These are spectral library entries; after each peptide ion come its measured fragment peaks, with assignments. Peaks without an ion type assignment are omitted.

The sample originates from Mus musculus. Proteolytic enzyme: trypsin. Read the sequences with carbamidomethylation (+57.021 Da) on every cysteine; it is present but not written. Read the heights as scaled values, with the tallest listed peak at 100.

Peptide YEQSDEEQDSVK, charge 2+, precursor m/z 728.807
```
136.076[100] "immonium Y"
265.118[77] "a2"
1036.441[76] "y9"
293.113[41] "b2"
1147.476[37] "y10-NH3"
573.748[37] "y10-H2O²⁺"
1164.501[31] "y10"
949.413[30] "y8"
101.071[27] "immonium Q"
705.339[23] "y6"
147.113[22] "y1"
576.299[21] "y5"
834.382[20] "y7"
448.239[17] "y4"
333.213[17] "y3"
129.102[15] "y1-H2O"
102.055[13] "immonium E"
1146.484[11] "y10-H2O"
421.172[10] "b3"
130.086[10] "y1-NH3"
240.097[10] "int. EQ-H2O"
1018.424[7] "y9-H2O"
216.098[6] "int. QS"
816.373[6] "y7-H2O"
246.181[6] "y2"
559.274[6] "y5-NH3"
558.290[5] "y5-H2O"
245.077[5] "int. DE"
258.108[5] "int. EQ"
```
Probability: 0.99

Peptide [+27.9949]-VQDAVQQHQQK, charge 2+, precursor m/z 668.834
```
371.155[100] "b3"
442.193[67] "b4"
256.129[44] "b2"
796.401[39] "y6"
895.475[39] "y7"
129.102[35] "y1-H2O"
540.289[31] "y4"
1081.534[30] "y9"
147.113[27] "y1"
966.508[21] "y8"
779.384[21] "y6-NH3"
541.265[21] "b5"
110.072[17] "immonium H"
353.145[16] "b3-H2O"
130.086[16] "y1-NH3"
101.071[15] "immonium Q"
659.821[14] "prec-H2O²⁺"
228.133[13] "a2"
386.203[13] "y3-NH3"
100.076[13] "a1"
244.092[12] "int. QD"
258.144[12] "y2-NH3"
385.217[12] "y3-H2O"
128.070[12] "b1"
483.756[12] "y8²⁺"
403.229[11] "y3"
354.129[10] "b3-NH3"
424.181[10] "b4-H2O"
266.124[9] "int. QH"
394.182[8] "int. QQH"
275.171[8] "y2"
523.250[8] "b5-H2O"
475.241[8] "y8-NH3²⁺"
```
Probability: 0.90

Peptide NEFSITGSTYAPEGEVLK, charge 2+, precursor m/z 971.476
```
771.424[100] "y7"
244.093[88] "b2"
460.181[57] "b4-H2O"
391.160[56] "b3"
1351.675[52] "y13"
1250.627[40] "y12"
842.460[37] "y8"
120.081[33] "immonium F"
216.098[29] "a2"
1005.527[22] "y9"
478.192[21] "b4"
512.235[19] "int. PEGEV"
545.334[18] "y5"
1106.572[18] "y10"
226.082[17] "b2-H2O"
1193.608[15] "y11"
573.268[13] "b5-H2O"
374.134[11] "b3-NH3"
147.113[11] "y1"
625.320[11] "int. PEGEVL"
1551.802[11] "y15"
235.108[11] "int. FS"
1465.755[10] "y14 isotope"
359.265[9] "y3"
129.102[9] "y1-H2O"
260.197[9] "y2"
1464.756[8] "y14"
373.149[8] "b3-H2O"
173.129[6] "int. SI-CO"
284.123[6] "int. PEG"
227.104[6] "int. PE"
215.138[6] "int. IT"
449.239[5] "int. FSIT"
130.086[5] "y1-NH3"
1334.661[5] "y13-H2O isotope"
753.407[5] "y7-H2O"
102.055[5] "immonium E"
201.123[4] "int. SI"
1333.657[4] "y13-H2O"
363.166[4] "a3"
136.076[4] "immonium Y"
```
Probability: 0.99